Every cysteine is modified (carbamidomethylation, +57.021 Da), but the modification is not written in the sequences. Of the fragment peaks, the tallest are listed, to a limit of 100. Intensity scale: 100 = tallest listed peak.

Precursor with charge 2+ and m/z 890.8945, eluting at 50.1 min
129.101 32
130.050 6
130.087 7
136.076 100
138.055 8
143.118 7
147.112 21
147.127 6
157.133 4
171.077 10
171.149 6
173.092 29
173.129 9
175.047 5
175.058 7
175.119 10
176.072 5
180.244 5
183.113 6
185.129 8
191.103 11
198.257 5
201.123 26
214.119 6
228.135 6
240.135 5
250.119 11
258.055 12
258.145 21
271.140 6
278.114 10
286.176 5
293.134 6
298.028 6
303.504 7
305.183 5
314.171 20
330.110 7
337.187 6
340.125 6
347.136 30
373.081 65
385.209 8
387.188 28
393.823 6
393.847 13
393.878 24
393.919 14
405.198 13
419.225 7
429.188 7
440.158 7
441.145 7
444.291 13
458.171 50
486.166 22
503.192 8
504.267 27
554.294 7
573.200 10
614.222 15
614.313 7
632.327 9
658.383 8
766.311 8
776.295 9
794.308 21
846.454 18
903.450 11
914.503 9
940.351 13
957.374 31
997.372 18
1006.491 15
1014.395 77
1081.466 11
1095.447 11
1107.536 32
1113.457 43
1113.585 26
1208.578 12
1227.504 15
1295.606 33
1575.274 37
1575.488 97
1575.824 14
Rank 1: QYHSDYYGVNYSIAT (confidence 0.99)
Mods: none | Calculated monoisotopic mass: 1779.7740 Da | Intensity explained: 30% | Protein match: Tetraspanin (Q86D97) | Species: Schistosoma mansoni | Observed mass: 1779.774 Da | Order not fixed by the main ion series: Q1-H3, S4-Y6, Y11-I13, A14-T15
Interpreted peaks: 191.103 y2, 429.188 b3, 794.308 b6, 957.374 b7, 1014.395 b8, 1113.457 b9, 1227.504 b10, 173.092 y2-18, 286.176 y3-18, 614.222 b5-17, 776.295 b6-18, 940.351 b7-17, 997.372 b8-17, 1095.447 b9-18, 766.311 a6, 271.140 int(GVN), 340.125 int(HSD), 503.192 int(YHSD), 136.076 Imm-Y

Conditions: The sample originates from Schistosoma mansoni. Protein digestion was performed with trypsin.